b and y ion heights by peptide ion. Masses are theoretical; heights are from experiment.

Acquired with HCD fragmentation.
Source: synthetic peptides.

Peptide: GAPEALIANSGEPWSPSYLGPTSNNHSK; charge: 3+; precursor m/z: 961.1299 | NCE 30
x 129.066; height 20; label b2
x 226.119; height 40; label b3
x 234.145; height 30; label y2
x 355.161; height 80; label b4
x 426.198; height 230; label b5
x 442.715; height 100; label y8++
x 471.225; height 140; label y9++
x 485.247; height 70; label y4
x 527.767; height 20; label y10++
x 539.282; height 390; label b6
x 599.290; height 80; label y5
x 609.299; height 20; label y11++
x 652.366; height 150; label b7
x 652.815; height 30; label y12++
x 686.322; height 120; label y6
x 701.341; height 270; label y13++
x 723.404; height 60; label b8
x 744.857; height 130; label y14++
x 787.369; height 80; label y7
x 837.897; height 30; label y15++
x 884.422; height 430; label y8
x 886.424; height 470; label y16++
x 941.444; height 999; label y9
x 979.456; height 30; label y18++
x 1022.972; height 30; label y19++
x 1054.528; height 320; label y10
x 1079.993; height 40; label y20++
x 1110.543; height 30; label b12
x 1115.512; height 170; label y21++
x 1172.054; height 70; label y22++
x 1217.591; height 100; label y11
x 1228.596; height 30; label y23++
x 1304.623; height 90; label y12
x 1401.676; height 599; label y13
x 1488.708; height 140; label y14
x 1771.840; height 30; label y16

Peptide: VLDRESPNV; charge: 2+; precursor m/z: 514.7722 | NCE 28
x 118.086; height 137; label y1
x 213.160; height 205; label b2
x 232.129; height 68; label y2
x 328.187; height 14; label b3
x 329.182; height 342; label y3
x 350.685; height 55; label b6++
x 351.182; height 14; label y6++
x 399.211; height 137; label b7++
x 416.214; height 41; label y4
x 456.233; height 192; label b8++
x 465.238; height 14; label y8++
x 484.288; height 41; label b4
x 613.330; height 82; label b5
x 700.362; height 999; label b6
x 701.358; height 329; label y6
x 816.385; height 643; label y7
x 911.458; height 684; label b8
x 929.469; height 274; label y8

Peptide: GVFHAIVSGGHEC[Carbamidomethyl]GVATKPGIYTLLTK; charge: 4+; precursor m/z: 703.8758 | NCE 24
x 147.113; height 179; label y1
x 248.160; height 179; label y2
x 441.224; height 307; label b4
x 503.303; height 999; label y9++
x 512.262; height 307; label b5
x 531.778; height 115; label b11++
x 567.350; height 77; label y10++
x 596.299; height 333; label b12++
x 617.874; height 64; label y11++
x 625.346; height 192; label b6
x 630.005; height 115; label y17+++
x 635.653; height 115; label b19+++
x 649.012; height 90; label y18+++
x 653.392; height 90; label y12++
x 668.019; height 128; label y19+++
x 676.314; height 90; label b13++
x 692.355; height 64; label b21+++
x 697.030; height 295; label y20+++
x 724.414; height 128; label b7
x 730.053; height 397; label y21+++
x 731.437; height 102; label y14++
x 738.440; height 166; label y6
x 754.359; height 256; label b15++
x 767.747; height 282; label y22+++
x 789.878; height 359; label b16++
x 791.426; height 692; label y23+++
x 811.446; height 282; label b8
x 818.086; height 51; label b24+++
x 837.113; height 141; label y24+++
x 840.402; height 525; label b17++
x 851.524; height 51; label y7
x 875.974; height 205; label y16++
x 886.135; height 205; label y25+++
x 889.464; height 64; label b26+++
x 904.449; height 359; label b18++
x 908.545; height 128; label y8
x 925.489; height 90; label b10
x 1005.598; height 819; label y9
x 1094.575; height 51; label y21++
x 1133.693; height 51; label y10

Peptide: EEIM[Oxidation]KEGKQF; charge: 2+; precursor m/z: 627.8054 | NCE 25
x 166.086; height 170; label y1
x 259.092; height 529; label b2
x 294.145; height 380; label y2
x 372.177; height 130; label b3
x 442.221; height 140; label y7++
x 479.261; height 320; label y4
x 498.763; height 879; label y8++
x 545.266; height 999; label b9++
x 563.284; height 230; label y9++
x 608.304; height 140; label y5
x 736.399; height 380; label y6
x 776.349; height 160; label b6
x 833.371; height 90; label b7
x 883.434; height 440; label y7
x 961.466; height 559; label b8
x 996.518; height 220; label y8

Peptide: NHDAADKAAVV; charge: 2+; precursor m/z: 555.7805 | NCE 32
x 118.086; height 80; label y1
x 217.155; height 300; label y2
x 252.109; height 999; label b2
x 367.136; height 260; label b3
x 376.670; height 60; label b7++
x 412.188; height 300; label b8++
x 438.173; height 230; label b4
x 447.707; height 719; label b9++
x 487.324; height 60; label y5
x 497.241; height 310; label b10++
x 498.759; height 220; label y10++
x 509.210; height 210; label b5
x 624.237; height 380; label b6
x 744.425; height 90; label y8
x 752.332; height 170; label b7
x 823.369; height 110; label b8
x 859.452; height 240; label y9
x 894.406; height 270; label b9

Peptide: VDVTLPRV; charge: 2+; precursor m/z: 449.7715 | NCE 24
x 118.086; height 30; label y1
x 215.103; height 509; label b2
x 314.171; height 150; label b3
x 342.724; height 180; label y6++
x 371.240; height 430; label y3
x 391.232; height 20; label b7++
x 400.237; height 10; label y7++
x 415.219; height 80; label b4
x 484.324; height 340; label y4
x 528.303; height 30; label b5
x 585.372; height 999; label y5
x 684.440; height 689; label y6
x 781.457; height 20; label b7
x 799.467; height 440; label y7

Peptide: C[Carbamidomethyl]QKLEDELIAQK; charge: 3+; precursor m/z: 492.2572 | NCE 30
x 147.113; height 350; label y1
x 230.150; height 80; label y4++
x 275.171; height 200; label y2
x 286.692; height 50; label y5++
x 289.096; height 190; label b2
x 330.163; height 60; label b5++
x 346.208; height 979; label y3
x 387.676; height 150; label b6++
x 417.191; height 70; label b3
x 452.197; height 190; label b7++
x 459.293; height 999; label y4
x 508.740; height 110; label b8++
x 530.276; height 160; label b4
x 565.282; height 20; label b9++
x 572.377; height 460; label y5
x 593.838; height 90; label y10++
x 659.318; height 170; label b5
x 701.419; height 150; label y6
x 774.345; height 190; label b6
x 816.446; height 170; label y7
x 903.388; height 310; label b7
x 945.489; height 40; label y8
x 1016.472; height 160; label b8

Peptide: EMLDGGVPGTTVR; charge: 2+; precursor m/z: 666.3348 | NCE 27
x 175.119; height 20; label y1
x 261.090; height 190; label b2
x 315.682; height 30; label y6++
x 374.174; height 30; label b3
x 489.201; height 20; label b4
x 533.304; height 30; label y5
x 603.244; height 20; label b6
x 630.357; height 999; label y6
x 702.313; height 40; label b7
x 729.425; height 50; label y7
x 786.447; height 60; label y8
x 843.468; height 190; label y9
x 958.495; height 250; label y10
x 1071.579; height 90; label y11

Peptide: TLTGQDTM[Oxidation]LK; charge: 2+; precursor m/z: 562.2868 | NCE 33
x 147.113; height 370; label y1
x 215.139; height 579; label b2
x 260.197; height 70; label y2
x 316.187; height 70; label b3
x 376.186; height 40; label y6++
x 407.232; height 130; label y3
x 455.221; height 50; label y8++
x 508.280; height 180; label y4
x 623.307; height 300; label y5
x 751.365; height 140; label y6
x 808.387; height 470; label y7
x 909.435; height 999; label y8

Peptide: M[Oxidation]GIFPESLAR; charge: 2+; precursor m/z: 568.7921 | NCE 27
x 175.119; height 20; label y1
x 205.064; height 230; label b2
x 246.156; height 20; label y2
x 318.148; height 999; label b3
x 336.687; height 90; label y6++
x 410.222; height 70; label y7++
x 446.272; height 50; label y4
x 465.217; height 90; label b4
x 575.315; height 30; label y5
x 672.367; height 779; label y6
x 819.436; height 779; label y7
x 932.520; height 60; label y8
x 989.541; height 50; label y9

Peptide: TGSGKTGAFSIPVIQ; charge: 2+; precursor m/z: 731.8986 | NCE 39
x 147.076; height 999; label y1
x 159.076; height 70; label b2
x 246.108; height 30; label b3
x 260.160; height 759; label y2
x 303.130; height 30; label b4
x 431.225; height 130; label b5
x 447.719; height 30; label b10++
x 456.282; height 200; label y4
x 532.273; height 110; label b6
x 589.294; height 40; label b7
x 660.331; height 120; label b8
x 807.400; height 110; label b9
x 894.432; height 200; label b10
x 1007.516; height 210; label b11
x 1104.568; height 10; label b12
x 1203.637; height 30; label b13

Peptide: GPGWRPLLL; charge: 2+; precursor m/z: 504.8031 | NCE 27
x 132.102; height 430; label y1
x 155.081; height 270; label b2
x 212.103; height 100; label b3
x 245.186; height 340; label y2
x 326.172; height 10; label b6++
x 382.714; height 210; label b7++
x 398.182; height 60; label b4
x 439.256; height 839; label b8++
x 455.323; height 130; label y4
x 476.292; height 360; label y8++
x 554.283; height 290; label b5
x 611.424; height 250; label y5
x 764.420; height 829; label b7
x 797.503; height 190; label y6
x 854.525; height 999; label y7
x 877.504; height 839; label b8